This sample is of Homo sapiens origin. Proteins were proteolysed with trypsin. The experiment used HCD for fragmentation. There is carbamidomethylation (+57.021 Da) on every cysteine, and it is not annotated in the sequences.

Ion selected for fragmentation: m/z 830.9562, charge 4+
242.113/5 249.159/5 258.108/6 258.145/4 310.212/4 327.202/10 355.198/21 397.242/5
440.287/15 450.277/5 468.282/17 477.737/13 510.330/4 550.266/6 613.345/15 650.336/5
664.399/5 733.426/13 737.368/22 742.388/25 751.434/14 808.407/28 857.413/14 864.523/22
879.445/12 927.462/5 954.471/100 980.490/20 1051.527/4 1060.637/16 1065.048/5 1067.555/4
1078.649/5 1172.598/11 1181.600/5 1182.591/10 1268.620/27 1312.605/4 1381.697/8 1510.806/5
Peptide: LPSGLPVSLLTLYLDNNKISNIPDEYFKR as its M+1 isotope [tentative, 55%] or LPSGLPVSLLTLYLDN(deam)NKISNIPDEYFKR [speculative, 15%] or LPSGLPVSLLTLYLDNN(deam)KISNIPDEYFKR [speculative, 15%]
Protein's organism: Homo sapiens
Neutral mass: 3319.796 Da (M+1 peak)
Fragment ions (best match): int PSG = 242.11 | int SGL = 258.15 | int LPV = 310.21 | a4 = 327.20 | b4 = 355.20 | int LPVS = 397.24 | a5 = 440.29 | y3 = 450.28 | b5 = 468.28 | y7++ = 477.74 | int PVSLL = 510.33 | y4 = 613.35 | b7 = 664.40 | b8-H2O = 733.43 | y5 = 742.39 | b8 = 751.43 | y6 = 857.41 | b9 = 864.52 | y7 = 954.47 | b11-H2O = 1060.64 | y17++ = 1065.05 | y8 = 1067.56 | b11 = 1078.65 | y9 = 1181.60 | y10 = 1268.62 | y11 = 1381.70